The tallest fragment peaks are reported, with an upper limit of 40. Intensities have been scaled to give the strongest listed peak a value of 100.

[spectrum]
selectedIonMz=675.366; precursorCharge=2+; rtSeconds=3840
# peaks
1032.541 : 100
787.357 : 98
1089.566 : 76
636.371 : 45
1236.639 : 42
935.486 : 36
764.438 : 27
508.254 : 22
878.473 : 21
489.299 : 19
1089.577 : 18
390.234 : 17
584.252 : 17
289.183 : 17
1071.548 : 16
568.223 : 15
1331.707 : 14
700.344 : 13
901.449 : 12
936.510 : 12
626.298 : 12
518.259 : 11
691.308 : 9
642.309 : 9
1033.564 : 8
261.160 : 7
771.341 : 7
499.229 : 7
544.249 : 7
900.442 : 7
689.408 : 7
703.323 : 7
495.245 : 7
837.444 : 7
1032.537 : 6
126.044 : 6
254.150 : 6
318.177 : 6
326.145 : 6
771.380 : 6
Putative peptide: IFGPGNQFVTAAK (99%)
Elemental formula: C63H96N16O17
Calculated monoisotopic mass: 1348.7139 Da
Bond coverage: 10 of 12
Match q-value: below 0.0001
From protein: Histidinol dehydrogenase (his2, Q9P777)
Species: Schizosaccharomyces pombe
Residues whose order the peaks leave open: A11-K13
Fragment ions: 289.183 (y_3 +AAK); 390.234 (y_4 +T); 489.299 (y_5 +V); 636.371 (y_6 +F); 764.438 (y_7 +Q); 878.473 (y_8 +N); 935.486 (y_9 +G); 1032.541 (y_10 +P); 1089.566 (y_11 +G); 1236.639 (y_12 +F); 261.160 (b_2 +IF); 318.177 (b_3 +G); 1071.548 (y_11-H2O); 326.145 (internal GPGN); 544.249 (internal PGNQF)

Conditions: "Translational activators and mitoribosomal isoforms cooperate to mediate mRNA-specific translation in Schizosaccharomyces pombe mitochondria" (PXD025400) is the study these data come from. This sample is of Schizosaccharomyces pombe 927 origin. Recorded for this sample: material: mitochondria; extract: anti-cMyc immunoprecipitate. The digest was prepared with trypsin. MS used: timsTOF Pro.